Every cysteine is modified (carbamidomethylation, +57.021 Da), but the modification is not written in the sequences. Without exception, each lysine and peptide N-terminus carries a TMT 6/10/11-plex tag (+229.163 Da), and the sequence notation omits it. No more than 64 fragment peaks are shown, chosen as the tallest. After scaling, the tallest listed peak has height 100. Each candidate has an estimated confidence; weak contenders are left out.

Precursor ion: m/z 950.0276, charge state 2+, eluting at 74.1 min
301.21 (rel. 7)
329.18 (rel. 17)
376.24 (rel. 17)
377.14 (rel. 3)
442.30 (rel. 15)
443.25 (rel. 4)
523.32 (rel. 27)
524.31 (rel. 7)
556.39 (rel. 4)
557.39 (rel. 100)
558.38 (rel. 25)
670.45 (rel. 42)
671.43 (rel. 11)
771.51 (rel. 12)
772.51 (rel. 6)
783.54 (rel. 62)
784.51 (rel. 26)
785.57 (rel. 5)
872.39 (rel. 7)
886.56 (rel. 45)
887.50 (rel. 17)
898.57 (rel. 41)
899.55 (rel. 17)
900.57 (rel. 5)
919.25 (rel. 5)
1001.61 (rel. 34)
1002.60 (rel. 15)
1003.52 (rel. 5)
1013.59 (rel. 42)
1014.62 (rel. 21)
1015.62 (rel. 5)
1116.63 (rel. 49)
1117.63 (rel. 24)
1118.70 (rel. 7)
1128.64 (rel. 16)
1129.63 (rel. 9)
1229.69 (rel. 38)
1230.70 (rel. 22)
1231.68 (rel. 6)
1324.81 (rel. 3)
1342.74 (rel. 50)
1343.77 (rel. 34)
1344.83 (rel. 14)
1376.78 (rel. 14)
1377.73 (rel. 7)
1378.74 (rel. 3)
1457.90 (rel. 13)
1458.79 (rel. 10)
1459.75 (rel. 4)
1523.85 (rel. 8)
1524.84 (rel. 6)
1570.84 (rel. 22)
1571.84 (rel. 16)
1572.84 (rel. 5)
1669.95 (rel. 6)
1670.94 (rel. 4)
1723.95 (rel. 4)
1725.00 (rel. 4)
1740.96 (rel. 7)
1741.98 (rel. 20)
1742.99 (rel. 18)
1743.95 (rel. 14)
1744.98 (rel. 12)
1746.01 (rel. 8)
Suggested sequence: VLDLTDDDLFFK
ID confidence: 0.99
Alternative assignments: none close
Molecular formula: C83[13C]8H141N15[15N]2O26; Error: -1.9 ppm; Matched intensity: 84%; Bonds covered: 10 of 11; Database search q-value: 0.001; Precursor neutral mass: 1898.041 Da; Stretches of unproven order: L9-F10
Explained peaks: 301.21 is a1+, 329.18 is b1+, 376.24 is y1+, 377.14 is y1+ M+1, 442.30 is b2+, 443.25 is b2+ M+1, 523.32 is y2+, 524.31 is y2+ M+1, 557.39 is b3+, 558.38 is b3+ M+1, 670.45 is y3+ or b4+, 771.51 is b5+, 772.51 is b5+ M+1, 783.54 is y4+, 784.51 is y4+ M+1, 886.56 is b6+, 887.50 is b6+ M+1, 898.57 is y5+, 899.55 is y5+ M+1, 1001.61 is b7+, 1002.60 is b7+ M+1, 1013.59 is y6+, 1014.62 is y6+ M+1, 1116.63 is b8+, 1117.63 is b8+ M+1, 1128.64 is y7+, 1129.63 is y7+ M+1, 1229.69 is y8+, 1230.70 is y8+ M+1, 1324.81 is y9-H2O+, 1342.74 is y9+, 1343.77 is y9+ M+1, 1376.78 is b10+, 1377.73 is b10+ M+1, 1457.90 is y10+, 1458.79 is y10+ M+1, 1523.85 is b11+, 1524.84 is b11+ M+1, 1570.84 is y11+, 1571.84 is y11+ M+1

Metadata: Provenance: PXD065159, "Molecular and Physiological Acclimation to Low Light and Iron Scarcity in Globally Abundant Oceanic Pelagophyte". Sample from Pelagomonas calceolata. Recorded for this sample: strain: CCMP1756; material: cells; medium: Aquil synthetic seawater; mixed conditions: iron replete, deplete and resupply at high and low light, day and night, plus pooled reference; fraction: 10. Digest: trypsin. Peptides were fragmented with CID and the spectra were recorded on LTQ Orbitrap Velos. Fragment masses are of low resolution, good to about 0.5 m/z.